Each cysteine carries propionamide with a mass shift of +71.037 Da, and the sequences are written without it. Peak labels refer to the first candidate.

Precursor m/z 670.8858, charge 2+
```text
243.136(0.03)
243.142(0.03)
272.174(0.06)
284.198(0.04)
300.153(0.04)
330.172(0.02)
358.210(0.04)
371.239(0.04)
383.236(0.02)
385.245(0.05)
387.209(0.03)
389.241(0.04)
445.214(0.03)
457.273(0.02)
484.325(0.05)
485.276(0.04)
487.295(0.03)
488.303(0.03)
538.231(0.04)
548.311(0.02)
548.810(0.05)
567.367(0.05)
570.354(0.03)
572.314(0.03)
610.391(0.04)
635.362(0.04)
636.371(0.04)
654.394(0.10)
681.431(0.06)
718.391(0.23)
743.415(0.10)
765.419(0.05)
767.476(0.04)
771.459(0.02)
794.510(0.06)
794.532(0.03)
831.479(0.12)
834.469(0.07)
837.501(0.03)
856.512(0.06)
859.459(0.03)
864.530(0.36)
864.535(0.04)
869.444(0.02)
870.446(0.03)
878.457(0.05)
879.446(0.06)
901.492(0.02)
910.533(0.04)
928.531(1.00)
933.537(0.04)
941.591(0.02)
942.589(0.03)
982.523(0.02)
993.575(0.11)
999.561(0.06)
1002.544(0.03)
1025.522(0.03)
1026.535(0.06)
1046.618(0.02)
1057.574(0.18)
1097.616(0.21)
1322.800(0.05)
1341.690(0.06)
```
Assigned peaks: y8 at 928.531, y6 at 718.391, y9 at 1057.574, y7 at 831.479, y9-CH4SO at 993.575, y6-CH4SO at 654.394, y2 at 272.174, y4 at 484.325, y7-CH4SO at 767.476, b3 at 284.198, y3 at 371.239, y8-CH4SO at 864.535, internal-PISM[Oxidation] at 445.214
Leading candidate: GLIEPISM[Oxidation]IVPR, probability 0.99
Chemical formula: C60H105N15O17S
Explained intensity: 45%
Cleavages seen: 7 of 11
Species: Homo sapiens
Residues whose order the peaks leave open: G1-I3, S7-M8, P11-R12

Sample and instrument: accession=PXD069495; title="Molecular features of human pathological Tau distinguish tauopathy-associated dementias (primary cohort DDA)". The specimen is from Homo sapiens. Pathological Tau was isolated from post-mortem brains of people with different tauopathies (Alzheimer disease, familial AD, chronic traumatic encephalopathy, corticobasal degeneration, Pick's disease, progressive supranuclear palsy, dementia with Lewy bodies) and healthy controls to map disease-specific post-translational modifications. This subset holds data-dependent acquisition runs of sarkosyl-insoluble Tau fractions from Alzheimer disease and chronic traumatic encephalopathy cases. Recorded for this sample: material: cerebral cortex; clinical group: Alzheimer disease; extract: sarkosyl-insoluble fraction. Proteins were proteolysed with trypsin. Analysis was carried out on timsTOF Pro.